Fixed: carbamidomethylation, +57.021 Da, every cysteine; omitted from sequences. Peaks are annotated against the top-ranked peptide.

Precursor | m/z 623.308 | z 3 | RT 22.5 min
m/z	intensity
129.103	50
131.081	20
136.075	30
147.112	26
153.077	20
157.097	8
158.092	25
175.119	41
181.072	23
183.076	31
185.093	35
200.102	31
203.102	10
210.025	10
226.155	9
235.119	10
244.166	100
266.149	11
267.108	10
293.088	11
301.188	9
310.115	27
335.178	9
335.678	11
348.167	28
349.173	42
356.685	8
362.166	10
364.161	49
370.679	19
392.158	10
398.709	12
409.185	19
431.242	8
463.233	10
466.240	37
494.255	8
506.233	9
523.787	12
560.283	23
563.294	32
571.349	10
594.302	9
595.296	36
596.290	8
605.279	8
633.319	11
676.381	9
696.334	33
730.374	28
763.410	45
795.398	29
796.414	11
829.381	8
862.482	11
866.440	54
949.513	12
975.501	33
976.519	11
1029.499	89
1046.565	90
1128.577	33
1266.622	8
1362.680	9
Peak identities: 1029.499 (y9) | 866.440 (y8) | 175.119 (y1) | 466.240 (y4) | 696.334 (y6) | 1128.577 (y10) | 136.075 (imm. Y) | 795.398 (y7) | 730.374 (y13²⁺) | 310.115 (b2) | 158.092 (y1-NH3) | 181.072 (b1) | 153.077 (a1) | 409.185 (b3) | 370.679 (b6²⁺) | 633.319 (y11²⁺) | 594.302 (int(PPHVY)) | 506.233 (b4) | 1362.680 (y12) | 431.242 (int(VPPH))
Putative peptide: (carb)-HEVPPHVYAVTEGAYR
Estimated probability: 99%
Chemical formula: C84H122N24O25
Explained intensity: 37%
Measured neutral mass: 1866.902 Da
Residues whose order the peaks leave open: T11-E12, G13-Y15

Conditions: The biological source of the sample is Homo sapiens. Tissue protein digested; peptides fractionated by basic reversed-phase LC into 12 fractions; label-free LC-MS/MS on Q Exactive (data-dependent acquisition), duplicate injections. The digestion used trypsin. For these spectra the fragmentation method was HCD.